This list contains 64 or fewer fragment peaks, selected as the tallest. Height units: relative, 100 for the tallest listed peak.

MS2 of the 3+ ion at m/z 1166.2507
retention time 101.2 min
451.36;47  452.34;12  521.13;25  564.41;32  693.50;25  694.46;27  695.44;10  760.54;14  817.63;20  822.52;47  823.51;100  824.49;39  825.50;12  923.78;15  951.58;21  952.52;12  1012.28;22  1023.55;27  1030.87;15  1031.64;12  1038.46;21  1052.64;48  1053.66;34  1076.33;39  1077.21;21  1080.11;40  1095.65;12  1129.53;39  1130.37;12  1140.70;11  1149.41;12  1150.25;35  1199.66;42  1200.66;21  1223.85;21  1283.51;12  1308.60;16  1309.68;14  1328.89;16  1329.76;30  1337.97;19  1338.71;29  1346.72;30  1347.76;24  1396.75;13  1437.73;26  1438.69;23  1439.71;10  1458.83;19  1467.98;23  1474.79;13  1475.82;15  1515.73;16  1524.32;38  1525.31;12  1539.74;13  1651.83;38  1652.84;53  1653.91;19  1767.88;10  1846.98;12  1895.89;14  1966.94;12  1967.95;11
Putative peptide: [TMTpro]-EFLEPDSWETLDQQQFFTEEELK[TMTpro], probability 99%
Modified residues: a TMTpro tag on the N-terminus and a TMTpro tag on K23 | Formula: C147[13C]14H236N30[15N]4O52 | Monoisotopic mass: 3495.7219 Da | From protein: Nucleobindin-2 (NUCB2, P80303) | Organism: Homo sapiens | Precursor neutral mass: 3495.730 Da
Ions assigned:
mz,ion
451.36,y1
564.41,y2
693.50,y3
822.52,y4
951.58,y5
1052.64,y6
1199.66,y7
1346.72,y8
1474.79,y9
923.78,y12 2+
1030.87,y14 2+
1458.83,y21 2+
694.46,b3
823.51,b4
1308.60,b8
1437.73,b9
1651.83,b11
1012.28,b14 2+
1076.33,b15 2+
817.63,b11-H2O 2+
1140.70,b16-H2O 2+
1337.97,y19 2+ or b19 2+
452.34,y1 isotope
695.44,b3 isotope
824.49,b4 isotope
952.52,y5 isotope
1053.66,y6 isotope
1200.66,y7 isotope
1309.68,b8 isotope
1347.76,y8 isotope
1438.69,b9 isotope
1475.82,y9 isotope

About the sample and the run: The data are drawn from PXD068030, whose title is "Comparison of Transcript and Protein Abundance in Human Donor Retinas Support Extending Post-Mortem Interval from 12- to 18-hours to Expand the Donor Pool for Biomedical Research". The origin of the sample is Homo sapiens. The protein sample was treated with trypsin for digestion. Mass spectrometer: Orbitrap Eclipse. Fragmentation method: CID. The fragment scans are low resolution (about ±0.5 m/z).